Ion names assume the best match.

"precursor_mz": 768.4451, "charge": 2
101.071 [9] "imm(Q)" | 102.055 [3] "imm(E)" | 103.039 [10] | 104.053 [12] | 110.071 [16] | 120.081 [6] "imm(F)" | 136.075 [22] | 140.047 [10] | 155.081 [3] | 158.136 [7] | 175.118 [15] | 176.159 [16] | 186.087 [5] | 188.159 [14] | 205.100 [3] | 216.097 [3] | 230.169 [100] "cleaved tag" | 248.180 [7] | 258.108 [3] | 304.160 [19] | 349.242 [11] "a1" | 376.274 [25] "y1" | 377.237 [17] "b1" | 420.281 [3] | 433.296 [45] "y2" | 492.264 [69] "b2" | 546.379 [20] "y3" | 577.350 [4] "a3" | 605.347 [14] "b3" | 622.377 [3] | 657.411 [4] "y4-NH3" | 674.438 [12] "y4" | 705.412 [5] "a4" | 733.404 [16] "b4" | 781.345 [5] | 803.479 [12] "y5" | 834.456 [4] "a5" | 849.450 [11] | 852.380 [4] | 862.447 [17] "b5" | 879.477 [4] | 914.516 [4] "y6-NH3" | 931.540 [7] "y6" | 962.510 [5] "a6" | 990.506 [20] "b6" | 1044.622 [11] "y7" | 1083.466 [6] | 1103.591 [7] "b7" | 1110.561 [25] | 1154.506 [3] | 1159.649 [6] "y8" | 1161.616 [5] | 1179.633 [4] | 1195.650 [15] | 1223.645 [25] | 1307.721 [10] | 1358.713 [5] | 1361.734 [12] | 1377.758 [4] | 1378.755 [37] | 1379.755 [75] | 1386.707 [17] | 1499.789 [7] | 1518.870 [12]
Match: (tmt)-FDLQEQIGK(tmt)
Posterior probability: 0.99
Modifications: a TMT 6/10/11-plex tag on the N-terminus and a TMT 6/10/11-plex tag on K9; Elemental formula: C64[13C]8H116N14[15N]2O20; Mass error: -0.3 ppm; Bonds covered: 8 of 8; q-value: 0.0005; Protein: Peripheral plasma membrane protein CASK (NEMVEDRAFT_v1g209174, A7SAA1); Protein positions: 9-17; Precursor neutral mass: 1534.876 Da; Residues whose order the peaks leave open: none

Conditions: Organism of origin: Nematostella vectensis. The study defines the extracellular matrix proteome (matrisome) of the sea anemone Nematostella vectensis and how it changes across life stages. Decellularized mesoglea from planula larvae (3 dpf), primary polyps (10 dpf) and adults was analysed in biological triplicates by TMT9plex quantitative proteomics with high pH fractionation. Experimental condition: material: decellularized mesoglea (extracellular matrix). Digest: trypsin. The data come from Q Exactive.